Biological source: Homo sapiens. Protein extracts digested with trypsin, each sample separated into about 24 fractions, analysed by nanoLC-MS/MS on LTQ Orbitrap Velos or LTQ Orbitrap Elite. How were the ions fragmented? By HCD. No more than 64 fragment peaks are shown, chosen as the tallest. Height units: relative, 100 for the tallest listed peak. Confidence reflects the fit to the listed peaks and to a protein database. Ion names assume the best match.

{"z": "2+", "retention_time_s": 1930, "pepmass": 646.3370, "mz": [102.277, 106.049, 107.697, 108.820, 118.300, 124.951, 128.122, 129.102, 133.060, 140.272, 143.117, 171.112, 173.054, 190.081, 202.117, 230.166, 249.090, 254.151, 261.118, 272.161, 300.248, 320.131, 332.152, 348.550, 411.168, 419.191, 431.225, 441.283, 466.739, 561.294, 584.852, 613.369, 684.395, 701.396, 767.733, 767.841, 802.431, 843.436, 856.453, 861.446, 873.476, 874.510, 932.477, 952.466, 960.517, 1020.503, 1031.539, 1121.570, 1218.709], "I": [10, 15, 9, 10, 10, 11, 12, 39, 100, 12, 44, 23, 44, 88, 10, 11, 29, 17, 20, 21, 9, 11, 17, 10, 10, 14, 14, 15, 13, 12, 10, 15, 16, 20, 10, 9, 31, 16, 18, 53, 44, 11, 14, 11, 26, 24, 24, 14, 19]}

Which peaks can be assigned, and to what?
- y1 +N, 133.06
- y2 +G, 190.08
- y3 +A, 261.12
- y4 +A, 332.15
- y5 +V, 431.23
- y8 +AKA, 701.40
- y9 +T, 802.43
- y10 +A, 873.48
- y11 +M[+15.9949], 1020.50
- y12 +T, 1121.57
- y12^2, 561.29
- b2 +GI, 171.11
- b3 +T, 272.16
- b4 +M[+15.9949], 419.19
- b9, 861.45
- b10 +V, 960.52
- b11 +A, 1031.54
- y2-NH3, 173.05
- y10-NH3, 856.45
- b3-H2O, 254.15
- b9-H2O, 843.44
- a2, 143.12
- internal TM[+15.9949], 249.09

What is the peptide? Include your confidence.
GITM[+15.9949]ATAKAVAAGN
Chance of being right: 0.99

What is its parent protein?
Talin-1 (TLN1, Q9Y490), residues 2181 to 2194 (shared; other genes: 1).

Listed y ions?
y1, y2, y3, y4, y5, y8, y9, y10, y11 and y12.

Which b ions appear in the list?
b2, b3, b4, b9, b10 and b11.

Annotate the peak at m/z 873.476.
That peak, m/z 873.476, is y10: the last 10 residues (ATAKAVAAGN), charge 1+.